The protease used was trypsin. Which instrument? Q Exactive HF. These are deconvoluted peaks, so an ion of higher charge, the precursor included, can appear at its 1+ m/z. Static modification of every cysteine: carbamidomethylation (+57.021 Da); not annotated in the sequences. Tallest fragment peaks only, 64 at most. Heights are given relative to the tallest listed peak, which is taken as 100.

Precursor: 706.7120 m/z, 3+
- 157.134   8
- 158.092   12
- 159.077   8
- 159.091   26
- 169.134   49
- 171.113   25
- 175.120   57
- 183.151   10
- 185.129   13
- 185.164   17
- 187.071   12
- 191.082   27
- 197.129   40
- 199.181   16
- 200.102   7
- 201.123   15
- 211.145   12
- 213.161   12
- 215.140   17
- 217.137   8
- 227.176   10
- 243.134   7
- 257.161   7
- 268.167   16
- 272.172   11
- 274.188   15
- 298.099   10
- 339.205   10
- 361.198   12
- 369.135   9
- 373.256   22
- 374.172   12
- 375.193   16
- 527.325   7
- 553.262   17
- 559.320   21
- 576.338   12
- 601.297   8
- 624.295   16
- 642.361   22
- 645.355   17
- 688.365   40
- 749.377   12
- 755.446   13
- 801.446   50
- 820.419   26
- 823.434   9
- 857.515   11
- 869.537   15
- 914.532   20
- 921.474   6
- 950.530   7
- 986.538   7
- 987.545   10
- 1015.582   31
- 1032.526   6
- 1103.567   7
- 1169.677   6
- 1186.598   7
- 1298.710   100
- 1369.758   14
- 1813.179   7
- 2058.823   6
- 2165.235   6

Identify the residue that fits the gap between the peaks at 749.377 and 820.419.
Delta = 71.042; match: alanine (A) (residue mass 71.037).

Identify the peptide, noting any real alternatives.
PVAAICHAPWTLIEADVVR (99%)

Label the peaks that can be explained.
157.134 -> int. AI-28, 158.092 -> y1-17, 159.077 -> int. AD-28, 159.091 -> imm(W), 169.134 -> a2, 171.113 -> int. VA, 175.120 -> y1, 185.129 -> int. AI, 187.071 -> int. AD, 197.129 -> b2, 199.181 -> int. LI-28, 215.140 -> int. TL, 227.176 -> int. LI, 243.134 -> int. IE, 257.161 -> y2-17, 268.167 -> b3, 274.188 -> y2, 298.099 -> int. CH, 339.205 -> b4, 369.135 -> int. CHA, 373.256 -> y3, 375.193 -> b7(2+), 559.320 -> y5, 688.365 -> y6, 749.377 -> b7, 801.446 -> y7, 820.419 -> b8, 914.532 -> y8, 1015.582 -> y9, 1186.598 -> b11-18, 1298.710 -> y11, 1369.758 -> y12

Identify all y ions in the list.
y1, y2, y3, y5, y6, y7, y8, y9, y11 and y12.

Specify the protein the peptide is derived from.
Cysteine protease YraA (yraA1, A0ABY3YVX8), residues 101 to 119.

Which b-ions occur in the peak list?
b2, b3, b4, b7 and b8.